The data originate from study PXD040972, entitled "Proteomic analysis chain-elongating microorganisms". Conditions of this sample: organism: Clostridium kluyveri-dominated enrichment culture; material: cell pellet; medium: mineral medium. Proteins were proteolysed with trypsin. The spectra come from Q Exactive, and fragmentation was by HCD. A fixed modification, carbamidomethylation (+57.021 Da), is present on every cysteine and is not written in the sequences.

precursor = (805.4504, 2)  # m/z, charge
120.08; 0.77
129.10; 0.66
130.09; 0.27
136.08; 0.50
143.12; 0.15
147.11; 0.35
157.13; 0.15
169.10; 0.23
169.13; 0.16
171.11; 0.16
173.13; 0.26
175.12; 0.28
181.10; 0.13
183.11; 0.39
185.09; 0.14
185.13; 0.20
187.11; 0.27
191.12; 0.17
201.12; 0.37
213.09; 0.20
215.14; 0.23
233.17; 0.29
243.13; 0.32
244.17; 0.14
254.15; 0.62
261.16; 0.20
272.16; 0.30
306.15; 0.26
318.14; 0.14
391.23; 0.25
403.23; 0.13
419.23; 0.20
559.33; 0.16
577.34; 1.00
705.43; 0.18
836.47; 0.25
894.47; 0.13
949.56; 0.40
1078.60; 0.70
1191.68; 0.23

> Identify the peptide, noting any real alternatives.
ISAFIEIMKPYGIK
Est. probability: 0.90
Other possibilities: none

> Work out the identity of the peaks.
120.08 (imm. F), 129.10 (y1-H2O), 130.09 (y1-NH3), 136.08 (imm. Y), 143.12 (GI-CO internal), 147.11 (y1), 171.11 (GI internal), 173.13 (a2), 183.11 (b2-H2O), 201.12 (b2), 215.14 (IE-CO internal), 233.17 (FI-CO internal), 243.13 (IE internal), 244.17 (a3), 254.15 (b3-H2O), 261.16 (FI internal), 272.16 (b3), 306.15 (SAF internal), 318.14 (PYG internal), 391.23 (a4), 419.23 (b4), 577.34 (y5), 705.43 (y6), 836.47 (y7), 949.56 (y8), 1078.60 (y9), 1191.68 (y10)

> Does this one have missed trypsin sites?
None.

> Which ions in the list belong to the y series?
y1, y5, y6, y7, y8, y9 and y10.

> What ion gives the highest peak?
Ion: y5. m/z: 577.34. Corresponds to the last 5 residues (PYGIK), charge 1+.